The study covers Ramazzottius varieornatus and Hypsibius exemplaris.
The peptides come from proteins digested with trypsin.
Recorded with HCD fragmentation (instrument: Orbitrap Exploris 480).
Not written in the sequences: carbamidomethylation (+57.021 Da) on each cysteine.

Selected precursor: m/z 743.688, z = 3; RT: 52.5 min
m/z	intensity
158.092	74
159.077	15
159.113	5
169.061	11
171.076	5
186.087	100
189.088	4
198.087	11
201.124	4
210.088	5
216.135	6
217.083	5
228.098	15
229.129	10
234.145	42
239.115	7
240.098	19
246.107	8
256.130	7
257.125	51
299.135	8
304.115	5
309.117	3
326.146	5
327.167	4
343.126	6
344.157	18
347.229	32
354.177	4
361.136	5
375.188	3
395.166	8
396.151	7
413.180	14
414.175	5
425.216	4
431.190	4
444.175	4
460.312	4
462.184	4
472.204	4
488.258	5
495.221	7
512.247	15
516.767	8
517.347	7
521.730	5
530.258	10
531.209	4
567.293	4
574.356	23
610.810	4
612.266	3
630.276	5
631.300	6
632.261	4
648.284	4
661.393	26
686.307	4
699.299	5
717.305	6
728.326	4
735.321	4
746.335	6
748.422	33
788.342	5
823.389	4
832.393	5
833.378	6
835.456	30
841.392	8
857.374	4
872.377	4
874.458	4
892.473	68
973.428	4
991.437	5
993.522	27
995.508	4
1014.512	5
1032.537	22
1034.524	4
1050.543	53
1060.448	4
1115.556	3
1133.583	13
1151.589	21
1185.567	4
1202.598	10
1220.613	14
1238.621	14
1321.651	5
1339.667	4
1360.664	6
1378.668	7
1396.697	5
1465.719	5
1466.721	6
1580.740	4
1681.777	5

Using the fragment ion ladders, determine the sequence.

The precursor, m/z 743.688 with charge state 3+, has neutral mass 2228.042 Da.

Take water plus a proton (19.018) as the start and read the y series from the C-terminus:
y2 234.145: +215.127 = a gap consistent with K + S
y3 347.229: +113.084 = L/I
y4 460.312: +113.083 = L/I
y? 574.356: +114.044 = maybe N, or G + G
y? 661.393: +87.037 = S
y? 748.422: +87.029 = S
y? 835.456: +87.034 = S
y? 892.473: +57.017 = G
y? 993.522: +101.049 = T
y? 1050.543: +57.021 = G
y? 1151.589: +101.046 = T
y? 1238.621: +87.032 = S
y? 1339.667: +101.046 = T
y? 1396.697: +57.030 = G
MH+ - last y ion: 832.35 = a stretch that the mass alone does not identify

Take a proton (1.007) as the start and read the b series from the N-terminus:
b2 186.087: +185.080 = a gap consistent with A + N, or G + Q
b3 257.125: +71.038 = A
b4 344.157: +87.032 = S
b5 431.190: +87.033 = S
b6 530.258: +99.068 = V
b7 631.300: +101.042 = T
b8 746.335: +115.035 = D
b9 833.378: +87.043 = S
b11 991.437: +158.059 = a gap consistent with A + S, or G + T

From these steps alone: [185.080 Da]ASSVTDSGTSTGTGSSS[114.044 Da]LL[215.127 Da]. Any L could be I.

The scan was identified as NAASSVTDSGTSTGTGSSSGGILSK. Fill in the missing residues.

NA accounts for the 185.080 gap (calc. 185.080).
GG accounts for the 114.044 gap (calc. 114.043).
SK accounts for the 215.127 gap (calc. 215.127).
Calculated mass 2228.040 Da; observed 2228.042 Da.

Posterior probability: 99%
Fragment ions:
y(2)+ 234.145
y(3)+ 347.229
y(4)+ 460.312
y(6)+ 574.356
y(7)+ 661.393
y(8)+ 748.422
y(9)+ 835.456
y(10)+ 892.473
y(11)+ 993.522
y(12)+ 1050.543
y(13)+ 1151.589
y(14)+ 1238.621
y(15)+ 1339.667
y(16)+ 1396.697
b(2)+ 186.087
b(3)+ 257.125
b(4)+ 344.157
b(5)+ 431.190
b(6)+ 530.258
b(7)+ 631.300
b(8)+ 746.335
b(9)+ 833.378
b(11)+ 991.437
y(2)-H2O+ 216.135
y(10)-H2O+ 874.458
y(11)-H2O++ 488.258
y(12)-H2O+ 1032.537
y(12)-H2O++ 516.767
y(13)-H2O+ 1133.583
y(13)-H2O++ 567.293
y(14)-H2O+ 1220.613
y(14)-H2O++ 610.810
y(15)-H2O+ 1321.651
y(16)-H2O+ 1378.668
y(17)-H2O+ 1465.719
y(17)-NH3+ 1466.721
y(18)-H2O+ 1580.740
y(19)-H2O+ 1681.777
y(19)-H2O++ 841.392
b(2)-NH3+ 169.061
b(3)-H2O+ 239.115
b(3)-NH3+ 240.098
b(4)-H2O+ 326.146
b(5)-H2O+ 413.180
b(6)-H2O+ 512.247
b(8)-H2O+ 728.326
b(10)-H2O+ 872.377
b(11)-H2O+ 973.428
b(12)-H2O+ 1060.448
a(2)+ 158.092
a(3)+ 229.129
int. AS 159.077
int. TS-H2O 171.076
int. TS 189.088
int. VT 201.124
int. TD 217.083
int. ASS-H2O 228.098
int. ASS 246.107
int. TDS 304.115
int. TDSG 361.136
int. SSVT 375.188